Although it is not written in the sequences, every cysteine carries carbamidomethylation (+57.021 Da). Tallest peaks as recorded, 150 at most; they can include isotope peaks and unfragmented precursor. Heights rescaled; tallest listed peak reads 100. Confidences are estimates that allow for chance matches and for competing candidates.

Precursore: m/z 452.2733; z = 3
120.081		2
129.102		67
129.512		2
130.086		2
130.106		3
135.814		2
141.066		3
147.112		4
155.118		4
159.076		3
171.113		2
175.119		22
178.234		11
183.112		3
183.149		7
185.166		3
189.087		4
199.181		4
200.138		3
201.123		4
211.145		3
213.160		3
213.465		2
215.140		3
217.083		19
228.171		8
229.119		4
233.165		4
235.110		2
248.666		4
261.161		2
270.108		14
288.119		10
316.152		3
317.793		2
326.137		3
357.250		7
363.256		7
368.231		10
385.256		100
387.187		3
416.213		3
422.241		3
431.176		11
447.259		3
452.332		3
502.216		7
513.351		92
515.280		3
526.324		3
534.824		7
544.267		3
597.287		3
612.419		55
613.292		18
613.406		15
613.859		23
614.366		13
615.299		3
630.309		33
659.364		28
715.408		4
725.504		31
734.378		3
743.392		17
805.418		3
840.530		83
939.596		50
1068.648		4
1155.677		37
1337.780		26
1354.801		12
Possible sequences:
1) KASEVDIVKPLR - confident, 99%
Monoisotopic mass: 1353.7980 Da
Error: +0.1 ppm
Cleavages seen: 10 of 11
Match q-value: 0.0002
From protein: Programmed cell death 6-interacting protein (LOC113493341, A0A7E5VFQ6)
Position in protein: 27-38
Taxon: Trichoplusia ni
Measured neutral mass: 1353.798 Da
Order taken from the database: P10-L11
Peaks accounted for: 385.256 = y3, 513.351 = y4, 840.530 = y7, 612.419 = y5, 939.596 = y8, 1155.677 = y10, 630.309 = b6, 725.504 = y6, 613.859 = y11^2, 175.119 = y1, 217.083 = SE internal, 743.392 = b7, 270.108 = ASE-H2O internal, 614.366 = y11^2 isotope, 1354.801 = parent, 431.176 = SEVD internal, 288.119 = ASE internal, 368.231 = y3-NH3, 228.171 = VK internal, 363.256 = y6^2, 534.824 = y9^2, 183.149 = PL-CO internal, 189.087 = SE-CO internal, 1068.648 = y9, 201.123 = EV-CO internal, 248.666 = y4-NH3^2, 229.119 = EV internal, 213.160 = IV internal, 141.066 = AS-H2O internal, 159.076 = AS internal, 387.187 = ASEV internal, 515.280 = b5, 316.152 = SEV internal, 416.213 = b4, 183.112 = b2-NH3, 185.166 = IV-CO internal, 211.145 = PL internal, 200.138 = b2

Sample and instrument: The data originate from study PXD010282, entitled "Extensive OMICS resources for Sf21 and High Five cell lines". Species in the dataset: Spodoptera frugiperda and Trichoplusia ni. Conditions of this sample: strain: High Five; material: cells; extract: tryptic peptides, high pH reversed-phase prefractionated; method: MaxQuant Andromeda peak list, HCD FTMS. Protease used: trypsin. Note that fragments of known charge are reported as if singly charged.